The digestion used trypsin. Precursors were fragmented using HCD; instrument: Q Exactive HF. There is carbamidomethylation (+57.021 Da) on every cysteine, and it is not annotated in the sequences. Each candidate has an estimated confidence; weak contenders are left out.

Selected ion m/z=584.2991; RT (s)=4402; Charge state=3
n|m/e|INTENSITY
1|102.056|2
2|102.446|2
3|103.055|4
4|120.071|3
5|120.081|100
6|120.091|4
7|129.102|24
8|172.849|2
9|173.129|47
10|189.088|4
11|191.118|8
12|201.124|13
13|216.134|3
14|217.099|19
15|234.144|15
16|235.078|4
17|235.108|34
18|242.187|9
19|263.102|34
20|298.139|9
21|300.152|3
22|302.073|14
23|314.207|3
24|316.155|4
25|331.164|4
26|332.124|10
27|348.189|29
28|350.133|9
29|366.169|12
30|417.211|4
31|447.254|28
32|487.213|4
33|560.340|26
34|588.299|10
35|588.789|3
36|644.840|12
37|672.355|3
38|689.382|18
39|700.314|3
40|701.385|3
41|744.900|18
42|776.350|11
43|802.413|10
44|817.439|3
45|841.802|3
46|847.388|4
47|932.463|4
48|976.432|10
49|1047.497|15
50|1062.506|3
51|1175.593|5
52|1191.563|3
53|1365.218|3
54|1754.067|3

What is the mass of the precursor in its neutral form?
Neutral mass = 3 × (m/z − 1.00728) = 1749.875 Da.

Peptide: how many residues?
Length: 16 residues.

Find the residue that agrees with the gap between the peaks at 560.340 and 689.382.
Spacing 129.042 -> glutamate (E), residue mass 129.043.

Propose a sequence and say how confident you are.
FDSILKDN[+0.9840]GAEIVNSK (firm, 99%)

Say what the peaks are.
102.056 = immonium E, 120.081 = immonium F, 129.102 = y1-H2O, 173.129 = internal SI-CO, 201.124 = internal SI, 216.134 = y2-H2O, 234.144 = y2, 235.108 = a2, 242.187 = internal LK, 263.102 = b2, 314.207 = internal SIL, 331.164 = y3-NH3, 332.124 = b3-H2O, 348.189 = y3, 350.133 = b3, 447.254 = y4, 560.340 = y5, 588.299 = y11^2, 644.840 = y12^2, 672.355 = y6-NH3, 689.382 = y6, 701.385 = y13^2, 744.900 = y14^2, 802.413 = y15^2, 817.439 = y8, 932.463 = y9, 1047.497 = y10, 1062.506 = b10, 1175.593 = y11, 1191.563 = b11

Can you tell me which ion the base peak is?
m/z 120.081 is immonium F: the immonium ion of phenylalanine.